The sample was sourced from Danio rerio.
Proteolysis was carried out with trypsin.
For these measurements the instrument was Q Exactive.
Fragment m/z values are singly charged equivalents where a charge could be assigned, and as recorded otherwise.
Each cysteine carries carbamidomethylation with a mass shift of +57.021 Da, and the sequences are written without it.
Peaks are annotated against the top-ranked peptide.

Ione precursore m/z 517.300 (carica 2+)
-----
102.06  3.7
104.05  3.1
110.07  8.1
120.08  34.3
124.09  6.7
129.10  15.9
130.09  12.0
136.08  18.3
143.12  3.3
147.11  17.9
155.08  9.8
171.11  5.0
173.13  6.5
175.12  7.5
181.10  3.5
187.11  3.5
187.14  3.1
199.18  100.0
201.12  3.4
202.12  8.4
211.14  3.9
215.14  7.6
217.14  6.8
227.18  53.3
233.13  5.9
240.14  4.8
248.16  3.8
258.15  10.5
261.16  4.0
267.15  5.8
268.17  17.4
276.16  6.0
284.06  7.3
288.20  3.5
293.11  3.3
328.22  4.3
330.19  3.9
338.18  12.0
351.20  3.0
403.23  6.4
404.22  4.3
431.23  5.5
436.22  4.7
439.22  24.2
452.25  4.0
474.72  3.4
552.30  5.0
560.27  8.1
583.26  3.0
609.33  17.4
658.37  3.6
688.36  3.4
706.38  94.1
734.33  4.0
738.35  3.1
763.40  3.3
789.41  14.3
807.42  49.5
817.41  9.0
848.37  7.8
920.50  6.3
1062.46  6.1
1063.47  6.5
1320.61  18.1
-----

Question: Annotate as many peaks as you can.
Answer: 147.11 = y1 +K, 276.16 = y2 +E, 439.22 = y3 +Y, 552.30 = y4 +L, 609.33 = y5 +G, 706.38 = y6 +P, 807.42 = y7 +T, 404.22 = y7++, 227.18 = b2 +IL, 328.22 = b3 +T, 129.10 = y1-H2O, 130.09 = y1-NH3, 258.15 = y2-H2O, 688.36 = y6-H2O, 789.41 = y7-H2O, 199.18 = a2, 143.12 = internal GL-CO, 155.08 = internal PG, 171.11 = internal GL, 187.14 = internal LT-CO, 215.14 = internal LT, 268.17 = internal PGL, 293.11 = internal YE, 431.23 = internal PGLY, 560.27 = internal PGLYE, 102.06 = imm E, 136.08 = imm Y

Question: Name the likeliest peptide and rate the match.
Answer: ILTPGLYEK
P(correct): 0.99

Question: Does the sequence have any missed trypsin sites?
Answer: None.

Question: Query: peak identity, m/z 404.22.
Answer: m/z 404.22 corresponds to y7++, i.e. the last 7 residues (TPGLYEK), charge 2+.

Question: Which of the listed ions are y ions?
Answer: y1, y2, y3, y4, y5, y6 and y7.

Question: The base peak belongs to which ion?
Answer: Identity of m/z 199.18: a2 - the first 2 residues (IL), charge 1+, minus CO.